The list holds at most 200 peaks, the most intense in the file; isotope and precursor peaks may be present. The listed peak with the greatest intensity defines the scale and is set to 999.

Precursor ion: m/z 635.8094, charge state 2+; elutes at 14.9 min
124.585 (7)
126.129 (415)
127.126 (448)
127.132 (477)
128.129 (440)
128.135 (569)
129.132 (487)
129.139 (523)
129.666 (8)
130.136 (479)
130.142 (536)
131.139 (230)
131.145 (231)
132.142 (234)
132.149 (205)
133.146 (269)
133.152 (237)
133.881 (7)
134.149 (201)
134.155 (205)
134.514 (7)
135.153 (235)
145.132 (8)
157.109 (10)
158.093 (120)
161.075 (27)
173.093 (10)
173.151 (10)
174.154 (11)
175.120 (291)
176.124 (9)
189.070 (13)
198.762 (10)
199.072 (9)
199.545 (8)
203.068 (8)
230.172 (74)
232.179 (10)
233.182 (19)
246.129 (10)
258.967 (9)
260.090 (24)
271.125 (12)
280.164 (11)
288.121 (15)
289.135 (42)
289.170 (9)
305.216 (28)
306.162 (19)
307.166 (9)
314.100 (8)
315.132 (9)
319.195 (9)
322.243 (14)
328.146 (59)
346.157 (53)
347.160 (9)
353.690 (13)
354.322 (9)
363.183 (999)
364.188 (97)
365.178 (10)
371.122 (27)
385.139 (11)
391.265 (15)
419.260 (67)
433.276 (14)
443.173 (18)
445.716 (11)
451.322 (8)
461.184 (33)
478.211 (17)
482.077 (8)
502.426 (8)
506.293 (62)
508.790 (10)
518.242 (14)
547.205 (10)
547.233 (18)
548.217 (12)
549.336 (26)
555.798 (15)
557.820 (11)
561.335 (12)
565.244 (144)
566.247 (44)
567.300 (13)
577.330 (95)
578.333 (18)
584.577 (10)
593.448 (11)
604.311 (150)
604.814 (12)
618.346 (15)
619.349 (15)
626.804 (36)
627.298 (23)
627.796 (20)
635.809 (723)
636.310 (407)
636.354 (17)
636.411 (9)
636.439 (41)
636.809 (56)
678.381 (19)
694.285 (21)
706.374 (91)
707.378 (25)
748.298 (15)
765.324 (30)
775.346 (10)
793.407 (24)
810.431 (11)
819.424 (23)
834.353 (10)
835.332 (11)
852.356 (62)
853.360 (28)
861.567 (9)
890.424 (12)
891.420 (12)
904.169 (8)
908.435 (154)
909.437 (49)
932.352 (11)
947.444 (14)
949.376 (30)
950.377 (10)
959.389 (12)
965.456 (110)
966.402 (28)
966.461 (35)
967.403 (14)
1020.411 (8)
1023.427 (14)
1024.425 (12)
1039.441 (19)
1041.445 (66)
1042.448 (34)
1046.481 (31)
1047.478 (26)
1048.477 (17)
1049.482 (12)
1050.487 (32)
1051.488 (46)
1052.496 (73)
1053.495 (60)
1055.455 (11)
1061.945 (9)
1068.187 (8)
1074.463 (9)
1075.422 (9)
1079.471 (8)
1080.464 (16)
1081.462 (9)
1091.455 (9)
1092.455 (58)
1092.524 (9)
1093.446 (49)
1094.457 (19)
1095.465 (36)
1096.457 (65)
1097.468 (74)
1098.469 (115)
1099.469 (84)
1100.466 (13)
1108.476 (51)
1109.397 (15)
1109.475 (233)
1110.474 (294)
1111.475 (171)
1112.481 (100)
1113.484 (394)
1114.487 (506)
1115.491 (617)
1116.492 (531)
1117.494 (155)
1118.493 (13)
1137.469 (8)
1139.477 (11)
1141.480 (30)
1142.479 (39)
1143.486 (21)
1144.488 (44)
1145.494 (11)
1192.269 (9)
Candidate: (tmtpro)-NSAESDGMR
How sure: almost certain, 99%
Mods: a TMTpro tag on the N-terminus; Chemical formula: C43[13C]7H84N14[15N]2O20S; Calculated mass: 1269.5944 Da; Explained intensity: 66%; Bonds covered: 8 of 8; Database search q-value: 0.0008; Organism: Mus musculus; Observed mass: 1269.604 Da; Order not fixed by the main ion series: none
Fragment ions:
- 126.129: reporter ion
- 127.126: reporter ion
- 127.132: reporter ion
- 128.129: reporter ion
- 128.135: reporter ion
- 129.132: reporter ion
- 129.139: reporter ion
- 130.136: reporter ion
- 130.142: reporter ion
- 131.139: reporter ion
- 131.145: reporter ion
- 132.142: reporter ion
- 132.149: reporter ion
- 133.146: reporter ion
- 133.152: reporter ion
- 134.149: reporter ion
- 134.155: reporter ion
- 135.153: reporter ion
- 157.109: y1-H2O
- 158.093: y1-NH3
- 161.075: internal GM-CO
- 175.120: y1
- 176.124: y1 isotope
- 189.070: internal GM
- 203.068: internal SD
- 260.090: internal SDG
- 288.121: internal SAE
- 289.135: y2-NH3
- 305.216: intact tag
- 306.162: y2
- 346.157: y3-NH3
- 347.160: y3-NH3 isotope
- 363.183: y3
- 364.188: y3 isotope
- 391.265: a1
- 419.260: b1
- 461.184: y4-NH3
- 478.211: y4
- 506.293: b2
- 547.233: y5-H2O
- 548.217: y5-NH3
- 549.336: a3
- 565.244: y5
- 566.247: y5 isotope
- 577.330: b3
- 578.333: b3 isotope
- 626.804: p-H2O++
- 635.809: p++
- 636.310: p++ isotope
- 678.381: a4
- 694.285: y6
- 706.374: b4
- 707.378: b4 isotope
- 748.298: y7-NH3
- 765.324: y7
- 793.407: b5
- 834.353: y8-H2O
- 835.332: y8-NH3
- 852.356: y8
- 853.360: y8 isotope
- 890.424: b6-H2O
- 891.420: b6-H2O isotope
- 908.435: b6
- 909.437: b6 isotope
- 947.444: b7-H2O
- 965.456: b7
- 966.461: b7 isotope
- 1079.471: b8-NH3

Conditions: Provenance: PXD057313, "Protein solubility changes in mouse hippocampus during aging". Organism(s): Mus musculus. The sample: run type: fraction series; material: hippocampus; fraction: 11. Digestion: trypsin. These are HCD spectra acquired on Orbitrap Exploris 480.